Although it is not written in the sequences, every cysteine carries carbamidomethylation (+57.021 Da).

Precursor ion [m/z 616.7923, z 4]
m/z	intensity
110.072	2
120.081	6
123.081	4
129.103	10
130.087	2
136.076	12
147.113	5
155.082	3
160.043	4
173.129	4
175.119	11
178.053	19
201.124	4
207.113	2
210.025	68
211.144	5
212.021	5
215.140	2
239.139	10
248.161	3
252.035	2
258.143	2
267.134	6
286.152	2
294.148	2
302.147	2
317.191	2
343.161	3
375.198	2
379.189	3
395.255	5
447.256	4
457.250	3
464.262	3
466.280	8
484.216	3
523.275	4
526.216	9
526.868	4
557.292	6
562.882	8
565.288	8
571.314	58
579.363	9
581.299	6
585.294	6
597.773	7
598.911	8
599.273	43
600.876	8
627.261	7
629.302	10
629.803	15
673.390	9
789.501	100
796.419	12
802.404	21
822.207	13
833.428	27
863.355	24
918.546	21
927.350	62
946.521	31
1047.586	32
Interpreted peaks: 136.076 [imm. Y] | 175.119 [y1] | 286.152 [b2] | 395.255 [y6++] | 466.280 [y3] | 579.363 [y4] | 789.501 [y6] | 863.355 [b7-CH4SO] | 918.546 [y7] | 927.350 [b7] | 1047.586 [y8]
Peptide: ERTM[+15.9949]YDDYAANAEEPIIYKR - 0.90
Modified residues: oxidation on M4
Elemental formula: C107H162N28O37S
Calculated monoisotopic mass: 2463.1376 Da
Share of listed intensity explained: 35%
Protein: Mitochondrial NADH:ubiquinone oxidoreductase 16 kDa subunit (CHLRE_08g378050v5, Q6QAY0)
Organism: Chlamydomonas reinhardtii
Stretches of unproven order: E1-R2, T3-D7, Y8-A12, P15-I16, Y18-K19

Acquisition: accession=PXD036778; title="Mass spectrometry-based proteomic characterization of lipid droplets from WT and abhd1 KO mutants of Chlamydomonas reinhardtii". organism=Chlamydomonas reinhardtii. Sample conditions: material: isolated lipid droplets; treatment: nitrogen starvation; genotype: wild type. Digestion: trypsin. The spectra were recorded on Q Exactive HF.